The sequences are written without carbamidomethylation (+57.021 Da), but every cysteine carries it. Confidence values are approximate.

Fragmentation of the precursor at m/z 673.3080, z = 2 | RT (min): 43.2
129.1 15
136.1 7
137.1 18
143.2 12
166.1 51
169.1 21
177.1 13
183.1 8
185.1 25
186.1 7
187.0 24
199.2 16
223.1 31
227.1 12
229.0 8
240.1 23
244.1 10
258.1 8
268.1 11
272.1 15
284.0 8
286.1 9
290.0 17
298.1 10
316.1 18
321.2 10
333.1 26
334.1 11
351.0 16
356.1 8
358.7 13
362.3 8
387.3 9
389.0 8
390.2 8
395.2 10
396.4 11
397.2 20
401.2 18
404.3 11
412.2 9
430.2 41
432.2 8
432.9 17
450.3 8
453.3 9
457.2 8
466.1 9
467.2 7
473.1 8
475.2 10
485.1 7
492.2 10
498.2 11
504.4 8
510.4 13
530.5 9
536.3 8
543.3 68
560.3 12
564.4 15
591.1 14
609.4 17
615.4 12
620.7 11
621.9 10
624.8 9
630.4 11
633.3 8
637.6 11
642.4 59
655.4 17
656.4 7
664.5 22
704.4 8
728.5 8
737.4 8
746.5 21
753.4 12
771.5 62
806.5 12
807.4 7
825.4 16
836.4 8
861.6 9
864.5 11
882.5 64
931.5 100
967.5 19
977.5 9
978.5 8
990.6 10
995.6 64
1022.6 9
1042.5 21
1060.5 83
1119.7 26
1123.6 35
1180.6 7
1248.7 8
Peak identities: 169.1 b2-H2O, 185.1 y1, 187.0 b2, 258.1 a3, 268.1 b3-H2O, 286.1 b3, 298.1 y2-H2O, 316.1 y2, 387.3 a4, 397.2 b4-H2O, 430.2 y3, 543.3 y4, 642.4 y5, 664.5 p-H2O++, 704.4 b6, 753.4 y6-H2O, 771.5 y6, 931.5 y7, 1042.5 y8-H2O, 1060.5 y8
Best match: EGVECEVINMR[Label:13C(6)15N(4)] (prob. 0.99)
Molecular formula: C47[13C]6H90N12[15N]4O20S2
Mass error: -2.0 ppm
Matched intensity: 36%
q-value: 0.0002
Protein: Pyruvate dehydrogenase E1 component subunit beta, mitochondrial (PDHB, P11177)
Neutral mass: 1344.601 Da

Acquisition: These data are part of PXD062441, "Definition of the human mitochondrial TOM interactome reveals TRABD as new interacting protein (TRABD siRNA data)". Sample: Homo sapiens. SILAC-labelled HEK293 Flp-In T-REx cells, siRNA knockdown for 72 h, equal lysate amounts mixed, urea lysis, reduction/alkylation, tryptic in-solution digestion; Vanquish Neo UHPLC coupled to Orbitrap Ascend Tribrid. The sample was digested using trypsin. Data were collected with HCD fragmentation on Orbitrap Ascend. Fragments were measured at unit resolution, so match them within 0.5 m/z.